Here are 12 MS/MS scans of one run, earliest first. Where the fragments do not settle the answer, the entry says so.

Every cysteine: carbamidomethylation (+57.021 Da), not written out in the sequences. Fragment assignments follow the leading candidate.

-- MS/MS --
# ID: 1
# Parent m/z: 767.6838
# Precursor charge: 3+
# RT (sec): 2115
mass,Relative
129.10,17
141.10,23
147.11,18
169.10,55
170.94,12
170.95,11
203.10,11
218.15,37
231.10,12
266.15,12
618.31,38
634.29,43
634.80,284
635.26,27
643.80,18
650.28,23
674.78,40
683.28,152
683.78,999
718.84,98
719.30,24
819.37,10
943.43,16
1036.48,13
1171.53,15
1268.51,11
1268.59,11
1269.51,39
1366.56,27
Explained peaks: 147.11 y1, 129.10 y1-H2O, 231.10 b2, 203.10 a2
Likeliest peptide: TESVTSGPM(+15.99)SPEGSPSKS(+79.97)PSKK
P(correct): 0.20
Competing matches: TESVTSGPM(+15.99)SPEGS(+79.97)PSKSPSKK (confidence 0.10); TESVTSGPM(+15.99)S(+79.97)PEGSPSKSPSKK (confidence 0.10)

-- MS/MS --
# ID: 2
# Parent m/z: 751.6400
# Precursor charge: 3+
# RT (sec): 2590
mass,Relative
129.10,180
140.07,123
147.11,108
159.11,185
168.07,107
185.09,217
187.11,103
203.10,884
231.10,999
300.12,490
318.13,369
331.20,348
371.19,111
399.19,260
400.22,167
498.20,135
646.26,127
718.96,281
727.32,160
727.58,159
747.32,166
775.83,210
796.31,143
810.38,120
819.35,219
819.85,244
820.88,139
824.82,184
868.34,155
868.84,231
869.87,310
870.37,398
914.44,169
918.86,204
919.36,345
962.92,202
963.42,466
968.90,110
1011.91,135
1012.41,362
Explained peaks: 231.10 b2, 203.10 a2, 300.12 b3-H2O, 870.37 y17-H3PO4^2 13C, 318.13 b3, 331.20 y3, 919.36 y17^2 13C, 869.87 y17-H3PO4^2, 399.19 b4-H2O, 819.85 y16-H3PO4^2 13C, 868.84 y16^2 13C, 819.35 y16-H3PO4^2, 185.09 int SP, 775.83 y15-H3PO4^2, 918.86 y17^2, 962.92 y19-H3PO4^2, 159.11 int SV-CO, 824.82 y15^2, 129.10 y1-H2O, 400.22 y4-H3PO4, 747.32 y14-H3PO4^2, 868.34 y16^2, 796.31 y14^2, 1011.91 y19^2, 498.20 y4, 810.38 y7, 147.11 y1, 187.11 int SV
Likeliest peptide: TESVTSGPM(+15.99)SPEGS(+79.97)PSKS(+79.97)PSK
P(correct): 0.55
Competing matches: TESVTSGPM(+15.99)S(+79.97)PEGSPSKS(+79.97)PSK (confidence 0.45)

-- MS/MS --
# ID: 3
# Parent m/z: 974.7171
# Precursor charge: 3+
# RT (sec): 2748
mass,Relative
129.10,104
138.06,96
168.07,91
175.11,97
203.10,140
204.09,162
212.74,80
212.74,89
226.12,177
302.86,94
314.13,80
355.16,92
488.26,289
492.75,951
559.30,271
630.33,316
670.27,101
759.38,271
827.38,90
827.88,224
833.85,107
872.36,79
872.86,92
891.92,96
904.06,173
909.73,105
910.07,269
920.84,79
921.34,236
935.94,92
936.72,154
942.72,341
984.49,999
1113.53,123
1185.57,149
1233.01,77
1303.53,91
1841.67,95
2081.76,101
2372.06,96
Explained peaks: 984.49 y10, 492.75 y10^2, 630.33 y7, 488.26 y5, 759.38 y8, 559.30 y6, 226.12 int PQ, 203.10 b2, 1113.53 y11, 670.27 int PDQEAE, 175.11 a2, 355.16 int EPQ, 827.38 y16^2, 314.13 b3-H2O, 920.84 b17-H3PO4^2
Likeliest peptide: TTESGS(+79.97)DSES(+79.97)KPDQEAEPQEAAGAQGR
P(correct): 0.15
Competing matches: TTESGS(+79.97)DS(+79.97)ESKPDQEAEPQEAAGAQGR (confidence 0.15); TTES(+79.97)GSDS(+79.97)ESKPDQEAEPQEAAGAQGR (confidence 0.15); TTES(+79.97)GSDSES(+79.97)KPDQEAEPQEAAGAQGR (confidence 0.15)

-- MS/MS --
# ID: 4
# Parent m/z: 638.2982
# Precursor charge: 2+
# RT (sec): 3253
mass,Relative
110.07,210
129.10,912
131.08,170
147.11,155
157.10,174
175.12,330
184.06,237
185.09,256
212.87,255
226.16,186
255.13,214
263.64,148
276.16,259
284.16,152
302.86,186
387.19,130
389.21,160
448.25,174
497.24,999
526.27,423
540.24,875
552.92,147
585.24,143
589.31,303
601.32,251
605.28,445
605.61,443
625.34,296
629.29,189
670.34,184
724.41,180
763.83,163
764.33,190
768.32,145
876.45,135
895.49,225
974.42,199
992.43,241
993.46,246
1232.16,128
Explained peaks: nothing assigned
Likeliest peptide: unidentified

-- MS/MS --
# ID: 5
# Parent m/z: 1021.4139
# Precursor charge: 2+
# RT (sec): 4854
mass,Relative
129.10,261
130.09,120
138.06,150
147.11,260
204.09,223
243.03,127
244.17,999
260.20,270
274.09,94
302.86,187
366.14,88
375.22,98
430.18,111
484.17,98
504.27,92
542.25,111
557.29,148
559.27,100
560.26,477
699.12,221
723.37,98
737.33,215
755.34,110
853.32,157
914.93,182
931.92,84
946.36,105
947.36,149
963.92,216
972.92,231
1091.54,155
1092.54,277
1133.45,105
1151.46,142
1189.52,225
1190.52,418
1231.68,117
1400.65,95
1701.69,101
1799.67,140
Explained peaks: 244.17 y2, 129.10 y1-H2O, 147.11 y1, 1189.52 y11, 853.32 b8, 1091.54 y11-H3PO4, 557.29 y5, 130.09 y1-NH3, 755.34 b8-H3PO4, 723.37 y7-H3PO4
Likeliest peptide: M(+15.99)GPSSS(+79.97)PIPSPSPS(+79.97)PTDPK
P(correct): 0.40
Competing matches: M(+15.99)GPSSS(+79.97)PIPSPS(+79.97)PSPTDPK (confidence 0.10); M(+15.99)GPSS(+79.97)SPIPSPSPS(+79.97)PTDPK (confidence 0.10); M(+15.99)GPS(+79.97)SSPIPSPSPS(+79.97)PTDPK (confidence 0.10)

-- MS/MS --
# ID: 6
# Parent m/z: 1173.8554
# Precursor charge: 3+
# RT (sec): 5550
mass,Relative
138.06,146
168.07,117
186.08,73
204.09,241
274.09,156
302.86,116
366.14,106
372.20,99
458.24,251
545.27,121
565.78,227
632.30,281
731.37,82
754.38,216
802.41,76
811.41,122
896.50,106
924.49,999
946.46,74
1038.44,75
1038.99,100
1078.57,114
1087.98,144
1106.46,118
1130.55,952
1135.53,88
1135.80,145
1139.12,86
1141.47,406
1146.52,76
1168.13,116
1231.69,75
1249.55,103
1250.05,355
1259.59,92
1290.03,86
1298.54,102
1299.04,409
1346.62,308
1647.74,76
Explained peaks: 924.49 b10, 1130.55 y12, 1346.62 y14, 632.30 y6, 458.24 y4, 565.78 y12^2, 754.38 b8, 811.41 b9, 545.27 y5, 1078.57 b12, 896.50 a10, 1249.55 y27-H3PO4^2, 1298.54 y27^2, 372.20 b4, 1259.59 y13, 1290.03 y27-NH3^2, 731.37 y7, 1647.74 y17, 802.41 y8, 1146.52 b25-H3PO4^2, 946.46 y10
Likeliest peptide: SAGRPDAVGLPGPGGS(+79.97)EDTASDVSEPSGSAVSSPGER
P(correct): 0.55
Competing matches: SAGRPDAVGLPGPGGSEDT(+79.97)ASDVSEPSGSAVSSPGER (confidence 0.20); SAGRPDAVGLPGPGGSEDTAS(+79.97)DVSEPSGSAVSSPGER (confidence 0.10)

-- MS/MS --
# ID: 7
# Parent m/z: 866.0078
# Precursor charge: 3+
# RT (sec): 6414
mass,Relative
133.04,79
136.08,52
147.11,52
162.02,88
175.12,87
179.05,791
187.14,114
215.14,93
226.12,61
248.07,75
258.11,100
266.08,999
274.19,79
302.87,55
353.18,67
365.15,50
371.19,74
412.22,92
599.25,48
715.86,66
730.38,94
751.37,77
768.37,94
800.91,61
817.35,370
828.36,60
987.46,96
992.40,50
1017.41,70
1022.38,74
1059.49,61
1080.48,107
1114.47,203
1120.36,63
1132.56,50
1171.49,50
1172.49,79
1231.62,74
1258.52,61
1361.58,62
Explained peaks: 266.08 y2, 179.05 y1, 1114.47 y10, 187.14 a2, 215.14 b2, 412.22 b4-H3PO4, 133.04 Imm-C(cam), 248.07 y2-H2O, 1017.41 y9, 1120.36 b10-H2O, 1258.52 y12, 365.15 y3, 1171.49 y11
Likeliest peptide: TLS(+79.97)QSS(+79.97)ESGTLSSGPPGHTMEVSC
P(correct): 0.15
Competing matches: TLS(+79.97)QSSES(+79.97)GTLSSGPPGHTMEVSC (confidence 0.10); TLS(+79.97)QS(+79.97)SESGTLSSGPPGHTMEVSC (confidence 0.10); TLSQS(+79.97)SES(+79.97)GTLSSGPPGHTMEVSC (confidence 0.10)

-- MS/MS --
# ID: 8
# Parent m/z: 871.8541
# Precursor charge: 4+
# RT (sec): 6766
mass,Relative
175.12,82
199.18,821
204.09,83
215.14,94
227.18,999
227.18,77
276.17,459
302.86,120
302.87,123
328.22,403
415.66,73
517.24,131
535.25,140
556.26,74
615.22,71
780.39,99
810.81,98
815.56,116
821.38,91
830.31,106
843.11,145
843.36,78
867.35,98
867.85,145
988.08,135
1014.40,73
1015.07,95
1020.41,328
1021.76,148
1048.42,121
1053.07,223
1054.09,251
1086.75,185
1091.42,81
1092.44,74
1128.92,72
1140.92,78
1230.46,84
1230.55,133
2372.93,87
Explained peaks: 227.18 b2, 199.18 a2, 276.17 y2, 328.22 b3, 1053.07 y26^3, 1086.75 y27^3, 517.24 y5-H3PO4, 830.31 y7, 867.35 p-H2O^4, 215.14 int LT, 175.12 y1, 1091.42 y19-H3PO4^2, 415.66 y7^2, 615.22 y5
Likeliest peptide: LLTPDEIKQS(+79.97)PDEFCHSDFEDASQGS(+79.97)DTR
P(correct): 0.50
Competing matches: LLTPDEIKQS(+79.97)PDEFCHSDFEDAS(+79.97)QGSDTR (confidence 0.20); LLTPDEIKQS(+79.97)PDEFCHS(+79.97)DFEDASQGSDTR (confidence 0.15)

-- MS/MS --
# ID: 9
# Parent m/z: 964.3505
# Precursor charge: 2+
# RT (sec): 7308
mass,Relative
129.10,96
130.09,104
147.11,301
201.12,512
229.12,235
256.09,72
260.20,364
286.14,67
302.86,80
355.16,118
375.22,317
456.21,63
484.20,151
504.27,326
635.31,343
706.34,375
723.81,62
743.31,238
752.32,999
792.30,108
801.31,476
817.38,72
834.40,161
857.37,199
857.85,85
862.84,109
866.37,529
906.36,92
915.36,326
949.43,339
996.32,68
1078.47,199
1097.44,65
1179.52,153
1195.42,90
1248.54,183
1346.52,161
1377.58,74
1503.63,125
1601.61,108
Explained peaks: 201.12 a2, 801.31 y14-H3PO4^2, 706.34 y6, 260.20 y2, 635.31 y5, 949.43 y8, 504.27 y4, 915.36 p-H3PO4^2, 375.22 y3, 147.11 y1, 229.12 b2, 1078.47 y9, 1248.54 y11-H3PO4, 834.40 y7, 1346.52 y11, 1179.52 y10, 484.20 b5-H3PO4, 355.16 b4-H3PO4, 1601.61 y14-H3PO4, 130.09 y1-NH3, 129.10 y1-H2O, 1195.42 b11-H3PO4, 857.85 y15-H3PO4^2, 1377.58 y12-H3PO4, 817.38 y7-NH3, 996.32 b9-H3PO4, 286.14 b3
Likeliest peptide: DIGS(+79.97)ES(+79.97)TEDQAMEDIK
P(correct): 0.98
Elemental formula: C70H116N18O39P2S
Bond coverage: 13 of 15

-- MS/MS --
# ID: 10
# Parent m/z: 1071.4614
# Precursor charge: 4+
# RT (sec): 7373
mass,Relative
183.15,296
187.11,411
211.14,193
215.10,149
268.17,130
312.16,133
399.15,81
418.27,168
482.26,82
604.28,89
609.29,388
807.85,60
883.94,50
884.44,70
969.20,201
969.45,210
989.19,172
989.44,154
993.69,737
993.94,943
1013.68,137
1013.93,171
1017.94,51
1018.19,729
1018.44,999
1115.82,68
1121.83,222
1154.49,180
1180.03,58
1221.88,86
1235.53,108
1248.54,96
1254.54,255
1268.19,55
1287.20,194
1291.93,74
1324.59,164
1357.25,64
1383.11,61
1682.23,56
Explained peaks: 187.11 a2, 418.27 y4, 215.10 b2, 312.16 b3, 482.26 b5, 884.44 y16^2 13C, 1180.03 y21-NH3^2, 1017.94 y36^4, 883.94 y16^2
Likeliest peptide: DVPLGPEDPKEEDGS(+79.97)FDYSDEDNKPLQGSQTS(+79.97)LDGTIK
P(correct): 0.15
Competing matches: DVPLGPEDPKEEDGSFDYS(+79.97)DEDNKPLQGSQTS(+79.97)LDGTIK (confidence 0.10); DVPLGPEDPKEEDGSFDYSDEDNKPLQGS(+79.97)QTS(+79.97)LDGTIK (confidence 0.05)

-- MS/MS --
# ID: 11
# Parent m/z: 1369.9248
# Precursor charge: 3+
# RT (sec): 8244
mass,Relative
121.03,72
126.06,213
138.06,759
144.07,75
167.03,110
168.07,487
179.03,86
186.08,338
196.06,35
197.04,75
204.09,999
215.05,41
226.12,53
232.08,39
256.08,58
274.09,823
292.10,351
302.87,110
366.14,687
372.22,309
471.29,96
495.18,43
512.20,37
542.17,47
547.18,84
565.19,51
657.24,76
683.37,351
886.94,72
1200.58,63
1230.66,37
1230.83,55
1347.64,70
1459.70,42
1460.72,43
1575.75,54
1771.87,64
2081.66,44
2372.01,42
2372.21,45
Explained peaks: 683.37 y6, 372.22 y3, 471.29 y4, 1347.64 y12, 1771.87 y16, 1200.58 y11, 1575.75 y14, 1460.72 y13, 1459.70 b13
Likeliest peptide: VEQPVPDHSELVEDSS(+79.97)PDS(+79.97)EPVDLFSDDSIPDVPQK
P(correct): 0.40
Competing matches: VEQPVPDHSELVEDS(+79.97)S(+79.97)PDSEPVDLFSDDSIPDVPQK (confidence 0.25); VEQPVPDHSELVEDS(+79.97)SPDS(+79.97)EPVDLFSDDSIPDVPQK (confidence 0.10); VEQPVPDHS(+79.97)ELVEDSS(+79.97)PDSEPVDLFSDDSIPDVPQK (confidence 0.10)

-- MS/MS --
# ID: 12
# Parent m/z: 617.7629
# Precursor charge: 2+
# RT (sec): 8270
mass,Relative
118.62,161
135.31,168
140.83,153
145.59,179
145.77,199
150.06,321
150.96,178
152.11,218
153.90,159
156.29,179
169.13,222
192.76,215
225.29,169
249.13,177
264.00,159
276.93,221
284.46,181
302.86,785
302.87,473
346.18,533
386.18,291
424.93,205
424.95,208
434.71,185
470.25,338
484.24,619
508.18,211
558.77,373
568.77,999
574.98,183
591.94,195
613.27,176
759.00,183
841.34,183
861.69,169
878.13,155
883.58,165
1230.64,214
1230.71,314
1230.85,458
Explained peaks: nothing assigned
Likeliest peptide: unidentified

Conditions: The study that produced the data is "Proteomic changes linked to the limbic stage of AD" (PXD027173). Organism: Homo sapiens. Recorded for this sample: material: brain tissue, entorhinal cortex; clinical group: Alzheimer's disease (Braak stage III-IV); extract: Fe(III)-IMAC phosphopeptide enrichment. Protein digestion was performed with trypsin. For these measurements the instrument was Q Exactive HF and fragmentation was done by HCD.